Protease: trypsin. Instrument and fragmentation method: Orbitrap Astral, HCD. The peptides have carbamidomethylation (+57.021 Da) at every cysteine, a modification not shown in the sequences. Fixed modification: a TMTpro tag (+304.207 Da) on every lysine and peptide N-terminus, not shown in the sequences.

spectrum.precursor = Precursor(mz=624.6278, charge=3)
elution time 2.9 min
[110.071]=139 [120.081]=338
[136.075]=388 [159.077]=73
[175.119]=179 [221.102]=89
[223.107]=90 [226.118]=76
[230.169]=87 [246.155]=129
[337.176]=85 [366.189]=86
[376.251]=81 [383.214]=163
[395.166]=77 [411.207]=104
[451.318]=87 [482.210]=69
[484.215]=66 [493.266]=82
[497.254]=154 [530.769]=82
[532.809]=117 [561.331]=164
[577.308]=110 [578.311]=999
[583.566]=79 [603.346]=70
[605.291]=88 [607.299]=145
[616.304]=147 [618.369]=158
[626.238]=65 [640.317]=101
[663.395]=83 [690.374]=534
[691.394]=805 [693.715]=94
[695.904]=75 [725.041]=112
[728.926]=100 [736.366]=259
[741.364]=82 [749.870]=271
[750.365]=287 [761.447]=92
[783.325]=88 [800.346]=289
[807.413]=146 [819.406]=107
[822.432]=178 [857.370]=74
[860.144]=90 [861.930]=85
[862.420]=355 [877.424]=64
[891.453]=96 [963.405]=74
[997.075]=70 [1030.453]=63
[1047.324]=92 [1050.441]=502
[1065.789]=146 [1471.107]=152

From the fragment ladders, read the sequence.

Since the precursor at m/z 624.6278 has charge 3+, its neutral mass is 1870.862 Da.

In the y series, reading runs from the C-terminus and begins at water plus a proton (19.018):
y1 175.119: +156.101 = R
y2 246.155: +71.036 = A
y3 383.214: +137.059 = H
y5 640.317: +257.103 = possibly A + W, or C(+57.02) + P, or E + Q
y6 800.346: +160.029 = C(+57.02)
y7 963.405: +163.059 = Y
y8 1050.441: +87.036 = S
Last y ion to whole peptide (MH+): 821.43 = unidentified residues

b ions read from the N-terminal end; the starting point is a proton (1.007):
b1 376.251: +375.244 = A with the terminal +304.21
b3 578.311: +202.060 = possibly A + M, or D + S
b4 691.394: +113.083 = L/I
b5 822.432: +131.038 = M

Partial sequence: A[202.060 Da]LMSYC[257.103 Da]HAR. L = Leu or Ile.

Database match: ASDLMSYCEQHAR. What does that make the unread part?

202.060 Da is SD, whose residues add up to 202.059.
257.103 Da is EQ, whose residues add up to 257.101.
Total: 1870.863 Da calculated, 1870.862 Da from the precursor.

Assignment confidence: 0.99
Fragment ions: b3 = 578.311; b4 = 691.394; y8 = 1050.441; imm Y = 136.075; y6 = 800.346; y1 = 175.119; b5 = 822.432; y3 = 383.214; imm H = 110.071; y2 = 246.155; y5 = 640.317; b6-H2O = 891.453; y6-NH3 = 783.325; y3-NH3 = 366.189; a4 = 663.395; y4-H2O = 493.266; b1 = 376.251; int. EQH = 395.166; y7 = 963.405; y7 2+ = 482.210